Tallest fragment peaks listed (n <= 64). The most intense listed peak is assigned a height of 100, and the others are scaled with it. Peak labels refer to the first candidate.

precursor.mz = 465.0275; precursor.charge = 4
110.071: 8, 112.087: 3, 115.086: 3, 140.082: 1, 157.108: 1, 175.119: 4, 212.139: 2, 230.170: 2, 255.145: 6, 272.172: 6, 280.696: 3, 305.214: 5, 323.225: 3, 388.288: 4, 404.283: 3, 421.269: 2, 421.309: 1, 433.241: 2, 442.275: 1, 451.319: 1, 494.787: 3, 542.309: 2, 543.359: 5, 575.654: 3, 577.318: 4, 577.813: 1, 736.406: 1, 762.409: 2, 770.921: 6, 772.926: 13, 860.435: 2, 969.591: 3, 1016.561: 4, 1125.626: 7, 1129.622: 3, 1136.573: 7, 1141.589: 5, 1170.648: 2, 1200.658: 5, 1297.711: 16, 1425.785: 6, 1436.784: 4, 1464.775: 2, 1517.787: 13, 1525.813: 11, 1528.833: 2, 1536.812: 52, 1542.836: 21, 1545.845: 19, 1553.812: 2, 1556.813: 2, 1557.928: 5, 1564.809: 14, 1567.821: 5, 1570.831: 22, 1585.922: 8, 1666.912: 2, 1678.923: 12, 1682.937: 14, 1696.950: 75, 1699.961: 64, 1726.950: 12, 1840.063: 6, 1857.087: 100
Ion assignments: 175.119 (y1); 272.172 (y2); 421.269 (y4^2+); 969.591 (y5); 1129.622 (y6); 1200.658 (y7); 1297.711 (y8); 433.241 (y8^3+); 404.283 (b1); 280.696 (b2^2+); 1016.561 (b6); 577.318 (b7^2+); 1585.922 (b8); 157.108 (y1-H2O); 255.145 (y2-NH3); 1436.784 (y9-NH3); 543.359 (b2-NH3); 1557.928 (a8); 1857.087 (prec); 110.071 (Imm-H); 112.087 (Imm-R-NH3); 305.214 (whole tag)
Possible identities: {"[TMTpro]-VRPAC[Carbamidomethyl]QHK[TMTpro]PR": "90%"}
Modified residues: a TMTpro tag on the N-terminus, carbamidomethylation on C5 and a TMTpro tag on K8 | Elemental formula: C68[13C]14H139N23[15N]4O19S | Precursor error: -0.2 ppm | Intensity explained: 32% | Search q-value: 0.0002 | Protein match: Neuronal acetylcholine receptor subunit alpha-7 (Chrna7, Q05941) | Location: 353-362 | Species: Rattus norvegicus | Observed mass: 1856.081 Da | Stretches of unproven order: none

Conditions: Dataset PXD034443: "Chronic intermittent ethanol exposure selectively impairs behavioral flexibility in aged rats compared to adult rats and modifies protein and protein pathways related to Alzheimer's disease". The sample derives from Rattus norvegicus. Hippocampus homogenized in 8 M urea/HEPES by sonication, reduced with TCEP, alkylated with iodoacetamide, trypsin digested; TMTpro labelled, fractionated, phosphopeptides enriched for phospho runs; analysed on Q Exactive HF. Sample conditions: material: hippocampus; time: aged (70 weeks old at start); tmt mix: ethanol gavage and water gavage rats; fraction: 14. Protein cleavage by trypsin. Acquisition was done on Q Exactive HF.